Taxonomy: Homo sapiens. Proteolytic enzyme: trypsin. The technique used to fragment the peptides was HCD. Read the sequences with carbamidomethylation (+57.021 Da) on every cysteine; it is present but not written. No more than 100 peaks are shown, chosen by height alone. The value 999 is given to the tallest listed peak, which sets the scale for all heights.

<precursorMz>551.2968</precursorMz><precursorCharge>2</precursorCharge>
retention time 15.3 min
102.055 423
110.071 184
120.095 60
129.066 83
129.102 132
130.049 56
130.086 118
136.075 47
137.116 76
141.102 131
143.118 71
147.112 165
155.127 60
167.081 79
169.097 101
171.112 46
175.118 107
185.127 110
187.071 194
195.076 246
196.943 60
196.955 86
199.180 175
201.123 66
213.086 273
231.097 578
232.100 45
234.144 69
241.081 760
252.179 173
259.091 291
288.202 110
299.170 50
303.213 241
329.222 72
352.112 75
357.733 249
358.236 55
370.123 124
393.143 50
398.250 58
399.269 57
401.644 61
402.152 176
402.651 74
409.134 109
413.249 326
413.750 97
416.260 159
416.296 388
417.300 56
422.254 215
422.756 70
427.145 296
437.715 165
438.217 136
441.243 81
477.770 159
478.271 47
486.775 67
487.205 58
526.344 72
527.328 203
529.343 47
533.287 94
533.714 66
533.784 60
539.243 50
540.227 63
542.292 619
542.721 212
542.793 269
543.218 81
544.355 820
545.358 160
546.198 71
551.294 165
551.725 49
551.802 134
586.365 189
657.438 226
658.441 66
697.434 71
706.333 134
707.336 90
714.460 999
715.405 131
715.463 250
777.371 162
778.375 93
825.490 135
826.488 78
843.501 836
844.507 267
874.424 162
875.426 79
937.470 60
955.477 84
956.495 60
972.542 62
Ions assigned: y1 (147.11), y2 (303.21), y3 (416.30), y4 (544.36), y5 (657.44), y5^2 (329.22), y6 (714.46), y6^2 (357.73), y7 (843.50), y7^2 (422.25), y8 (972.54), y8^2 (486.78), b2 (259.09), b8 (955.48), y1-18 (129.10), y1-17 (130.09), y3-17 (399.27), y4-18 (526.34), y4-17 (527.33), y6-17 (697.43), y7-18 (825.49), y7-18^2 (413.25), y8-18^2 (477.77), b2-18 (241.08), b3-18 (370.12), b4-18 (427.15), b5-18 (540.23), b8-18 (937.47), a1 (102.06), a2 (231.10), parent-18^2 (542.29), parent^2 (551.29), internal GI-28 (143.12), internal GI (171.11), internal EG (187.07), internal GIQ (299.17), internal QLR (398.25), a2 M+1 (232.10), y6^2 M+1 (358.24), y7-18^2 M+1 (413.75), y3 M+1 (417.30), y7^2 M+1 (422.76), y8-18^2 M+1 (478.27), parent-18^2 M+1 (542.79), y4 M+1 (545.36), y5 M+1 (658.44), y6 M+1 (715.46), y7-18 M+1 (826.49), y7 M+1 (844.51)
Candidate peptides:
1. EEEGIQLRK, tentative
2. EEEGLQLRK, tentative
These differ only by I and L, which have the same mass.